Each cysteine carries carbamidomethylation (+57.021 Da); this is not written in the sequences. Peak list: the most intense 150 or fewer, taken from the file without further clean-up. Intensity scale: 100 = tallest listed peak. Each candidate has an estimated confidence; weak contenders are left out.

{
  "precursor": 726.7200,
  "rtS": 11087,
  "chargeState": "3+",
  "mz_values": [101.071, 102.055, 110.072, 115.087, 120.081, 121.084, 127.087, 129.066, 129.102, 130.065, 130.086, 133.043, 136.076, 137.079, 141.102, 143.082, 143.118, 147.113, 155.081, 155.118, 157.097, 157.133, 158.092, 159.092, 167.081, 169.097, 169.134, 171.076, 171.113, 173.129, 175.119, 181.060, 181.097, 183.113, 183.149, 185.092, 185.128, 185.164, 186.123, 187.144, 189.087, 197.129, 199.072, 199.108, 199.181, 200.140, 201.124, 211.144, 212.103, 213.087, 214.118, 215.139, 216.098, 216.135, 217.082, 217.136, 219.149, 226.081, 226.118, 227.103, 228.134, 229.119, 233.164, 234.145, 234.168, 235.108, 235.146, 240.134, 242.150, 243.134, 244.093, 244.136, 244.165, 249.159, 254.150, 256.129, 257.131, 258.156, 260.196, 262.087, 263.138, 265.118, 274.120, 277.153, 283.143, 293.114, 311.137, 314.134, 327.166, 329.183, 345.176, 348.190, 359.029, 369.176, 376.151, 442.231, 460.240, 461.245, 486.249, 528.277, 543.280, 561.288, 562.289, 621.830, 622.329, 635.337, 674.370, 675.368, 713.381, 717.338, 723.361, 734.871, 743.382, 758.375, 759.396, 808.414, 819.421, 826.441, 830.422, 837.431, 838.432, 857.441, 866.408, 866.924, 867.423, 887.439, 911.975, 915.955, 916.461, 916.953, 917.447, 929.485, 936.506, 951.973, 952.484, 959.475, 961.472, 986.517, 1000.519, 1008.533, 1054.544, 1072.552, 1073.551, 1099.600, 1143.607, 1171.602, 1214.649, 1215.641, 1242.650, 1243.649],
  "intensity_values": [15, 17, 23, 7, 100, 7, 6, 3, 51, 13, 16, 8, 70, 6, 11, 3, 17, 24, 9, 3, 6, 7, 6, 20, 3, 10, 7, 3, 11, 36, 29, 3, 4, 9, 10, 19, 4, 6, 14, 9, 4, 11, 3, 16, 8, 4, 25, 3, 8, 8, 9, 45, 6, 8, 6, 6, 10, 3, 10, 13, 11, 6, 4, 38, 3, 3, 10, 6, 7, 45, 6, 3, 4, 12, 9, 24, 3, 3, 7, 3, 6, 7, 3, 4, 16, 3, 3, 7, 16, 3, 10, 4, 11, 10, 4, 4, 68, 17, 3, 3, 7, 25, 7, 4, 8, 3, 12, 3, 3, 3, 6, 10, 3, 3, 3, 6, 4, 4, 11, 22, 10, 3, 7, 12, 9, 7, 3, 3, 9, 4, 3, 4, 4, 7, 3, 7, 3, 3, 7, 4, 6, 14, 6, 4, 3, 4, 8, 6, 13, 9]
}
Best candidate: LEICALRDTVAVYLTPESK
Confidence: 99%
Chemical formula: C96H160N24O31S
Theoretical neutral mass: 2177.1402 Da
Precursor mass error: -0.9 ppm
Share of listed intensity explained: 39%
Bond coverage: 11 of 18
Protein match: Exocyst complex component 2 (EXOC2, Q96KP1)
Location: 856-874
Protein's organism: Homo sapiens
Observed mass: 2177.138 Da
Interpreted peaks: 136.08 imm Y, 460.24 y4, 129.10 y1-H2O, 243.13 b2, 215.14 a2, 234.15 y2, 561.29 y5, 147.11 y1, 837.43 y7, 461.25 y4+i, 102.06 imm E, 130.09 y1-NH3, 1072.55 b9, 1242.65 b11, 674.37 y6, 345.18 y3-H2O, 838.43 y7+i, 235.15 y2+i, 1243.65 b11+i, 216.14 y2-H2O, 133.04 imm C(cam), 1214.65 a11, 314.13 internal PES, 543.28 y5-H2O, 562.29 y5+i, 1054.54 b9-H2O, 137.08 imm Y+i, 1073.55 b9+i, 442.23 y4-H2O, 819.42 y7-H2O, 621.83 b11²⁺, 936.51 y8, 244.14 b2+i, 486.25 b8²⁺, 911.98 y16²⁺, 675.37 y6+i

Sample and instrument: Taxonomy: Homo sapiens. The enzyme used for digestion was trypsin. Fragmentation type: HCD.